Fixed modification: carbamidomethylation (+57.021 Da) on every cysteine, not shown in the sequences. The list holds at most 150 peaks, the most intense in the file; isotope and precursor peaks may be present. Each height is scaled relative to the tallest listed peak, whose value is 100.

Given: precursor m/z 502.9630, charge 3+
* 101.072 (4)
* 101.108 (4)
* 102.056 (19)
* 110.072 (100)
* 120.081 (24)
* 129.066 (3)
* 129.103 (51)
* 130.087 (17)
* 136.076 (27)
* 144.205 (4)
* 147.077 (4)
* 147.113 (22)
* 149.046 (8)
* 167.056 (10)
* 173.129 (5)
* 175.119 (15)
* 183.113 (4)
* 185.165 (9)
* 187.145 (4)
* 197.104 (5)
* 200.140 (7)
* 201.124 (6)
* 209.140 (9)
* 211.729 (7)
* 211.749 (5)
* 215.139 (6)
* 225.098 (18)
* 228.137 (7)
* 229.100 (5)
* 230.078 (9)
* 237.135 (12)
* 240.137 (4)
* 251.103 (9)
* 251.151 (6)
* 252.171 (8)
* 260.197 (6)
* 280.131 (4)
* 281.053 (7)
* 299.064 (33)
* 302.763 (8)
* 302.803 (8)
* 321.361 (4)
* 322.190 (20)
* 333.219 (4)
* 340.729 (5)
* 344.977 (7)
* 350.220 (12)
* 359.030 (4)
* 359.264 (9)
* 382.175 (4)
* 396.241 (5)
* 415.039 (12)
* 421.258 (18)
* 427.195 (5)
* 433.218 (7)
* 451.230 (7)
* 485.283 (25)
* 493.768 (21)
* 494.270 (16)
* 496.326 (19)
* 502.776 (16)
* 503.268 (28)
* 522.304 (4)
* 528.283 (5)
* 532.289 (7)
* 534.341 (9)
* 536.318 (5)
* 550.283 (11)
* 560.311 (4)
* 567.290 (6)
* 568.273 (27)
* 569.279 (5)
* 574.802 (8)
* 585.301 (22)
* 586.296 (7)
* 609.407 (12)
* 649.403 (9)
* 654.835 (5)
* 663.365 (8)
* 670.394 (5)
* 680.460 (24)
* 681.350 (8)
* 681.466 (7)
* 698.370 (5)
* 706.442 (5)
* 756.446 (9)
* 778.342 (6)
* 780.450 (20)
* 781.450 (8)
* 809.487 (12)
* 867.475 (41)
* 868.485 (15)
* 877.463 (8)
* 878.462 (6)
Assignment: [Formyl]-LKGSGNLEAIHVIK (prob. 85%)
Calculated mass: 1505.8566 Da | Mass error: +7.0 ppm | Share of listed intensity explained: 39% | Cleavages seen: 8 of 13 | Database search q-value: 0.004 | Neutral mass: 1505.867 Da
Peak assignments: 147.11 y1, 260.20 y2, 359.26 y3, 496.33 y4, 609.41 y5, 340.73 y6²⁺, 809.49 y7, 585.30 b6, 698.37 b7, 574.80 b11²⁺, 129.10 y1-H2O, 130.09 y1-NH3, 396.24 y7-H2O²⁺, 252.17 b2-H2O, 567.29 b6-H2O, 568.27 b6-NH3, 681.35 b7-NH3, 322.19 int. AIH, 350.22 int. IHV, 421.26 int. AIHV, 451.23 int. EAIH, 101.11 imm(K), 102.06 imm(E), 110.07 imm(H), 569.28 b6-NH3 M+1

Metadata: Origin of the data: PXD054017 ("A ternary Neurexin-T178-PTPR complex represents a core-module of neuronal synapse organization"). Species in the dataset: Mus musculus and Rattus norvegicus. Proteins were proteolysed with trypsin. Dissociation method: HCD.